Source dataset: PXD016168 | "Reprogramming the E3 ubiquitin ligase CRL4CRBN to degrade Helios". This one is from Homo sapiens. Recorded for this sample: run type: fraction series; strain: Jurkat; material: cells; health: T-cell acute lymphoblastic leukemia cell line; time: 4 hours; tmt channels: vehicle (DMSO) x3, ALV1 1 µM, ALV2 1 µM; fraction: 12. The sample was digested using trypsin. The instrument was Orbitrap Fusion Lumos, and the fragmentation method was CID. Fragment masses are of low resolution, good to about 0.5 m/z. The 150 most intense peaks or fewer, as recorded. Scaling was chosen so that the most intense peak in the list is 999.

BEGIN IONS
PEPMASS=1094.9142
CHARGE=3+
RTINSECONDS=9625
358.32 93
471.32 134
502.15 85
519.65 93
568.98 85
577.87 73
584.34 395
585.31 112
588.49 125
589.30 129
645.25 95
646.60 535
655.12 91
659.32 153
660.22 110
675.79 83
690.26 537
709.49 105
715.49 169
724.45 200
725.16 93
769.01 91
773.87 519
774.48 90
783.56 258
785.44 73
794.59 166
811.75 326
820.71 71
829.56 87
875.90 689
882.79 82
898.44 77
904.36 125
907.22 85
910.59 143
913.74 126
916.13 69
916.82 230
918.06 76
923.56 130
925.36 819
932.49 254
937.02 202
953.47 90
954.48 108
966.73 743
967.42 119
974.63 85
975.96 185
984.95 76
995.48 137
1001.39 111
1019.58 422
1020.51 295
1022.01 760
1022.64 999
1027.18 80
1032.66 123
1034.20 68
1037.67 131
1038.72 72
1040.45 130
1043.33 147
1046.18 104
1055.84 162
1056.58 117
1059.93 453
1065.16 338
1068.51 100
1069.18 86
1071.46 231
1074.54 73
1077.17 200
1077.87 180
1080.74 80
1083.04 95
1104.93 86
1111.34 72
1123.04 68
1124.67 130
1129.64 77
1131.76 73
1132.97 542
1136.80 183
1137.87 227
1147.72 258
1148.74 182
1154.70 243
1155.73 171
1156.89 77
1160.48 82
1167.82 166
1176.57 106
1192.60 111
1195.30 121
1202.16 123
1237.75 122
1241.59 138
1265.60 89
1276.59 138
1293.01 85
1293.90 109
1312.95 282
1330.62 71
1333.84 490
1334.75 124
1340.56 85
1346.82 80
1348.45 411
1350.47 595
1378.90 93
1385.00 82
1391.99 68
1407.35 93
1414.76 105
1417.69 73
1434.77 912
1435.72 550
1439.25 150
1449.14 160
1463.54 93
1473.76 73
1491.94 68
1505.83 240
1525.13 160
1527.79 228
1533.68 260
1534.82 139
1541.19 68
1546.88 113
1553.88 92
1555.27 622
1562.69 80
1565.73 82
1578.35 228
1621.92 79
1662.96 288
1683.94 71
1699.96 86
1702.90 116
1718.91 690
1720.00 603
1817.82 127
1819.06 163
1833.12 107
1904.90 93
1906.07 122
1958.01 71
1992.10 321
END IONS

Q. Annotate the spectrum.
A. 588.49 y5, 659.32 y6, 932.49 y9, 1019.58 y10, 1147.72 y11, 1333.84 y12, 1434.77 y13, 1718.91 y16, 1992.10 y19, 1065.16 y20^2, 1350.47 y26^2, 1463.54 y28^2, 358.32 b1, 471.32 b2, 584.34 b3, 794.59 b5, 1154.70 b9, 577.87 b9^2, 646.60 b10^2, 1378.90 b11, 690.26 b11^2, 1621.92 b14, 811.75 b14^2, 875.90 b15^2, 925.36 b16^2, 1132.97 b19^2, 1312.95 b23^2, 1348.45 b24^2, 1391.99 b25^2, 1449.14 b26^2, 1555.27 b28^2, 1129.64 y11-H2O, 1417.69 y13-NH3, 1037.67 b8-H2O, 1136.80 b9-H2O, 916.13 b16-H2O^2, 966.73 b17-H2O^2, 585.31 b3 M+1, 1020.51 y10 M+1, 1148.74 y11 M+1, 1155.73 b9 M+1, 1334.75 y12 M+1, 1435.72 y13 M+1, 1720.00 y16 M+1

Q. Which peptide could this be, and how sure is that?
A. (+229.16)-QLLPLSSSVHSSVGQVTWQSSGEASNLVR [99%]

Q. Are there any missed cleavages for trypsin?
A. No missed cleavages.

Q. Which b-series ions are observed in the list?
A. b1, b2, b3, b5, b9, b10, b11, b14, b15, b16, b19, b23, b24, b25, b26 and b28.

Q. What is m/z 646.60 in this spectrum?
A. The peak at m/z 646.60 comes from b10^2, that is, the first 10 residues (QLLPLSSSVH), charge 2+.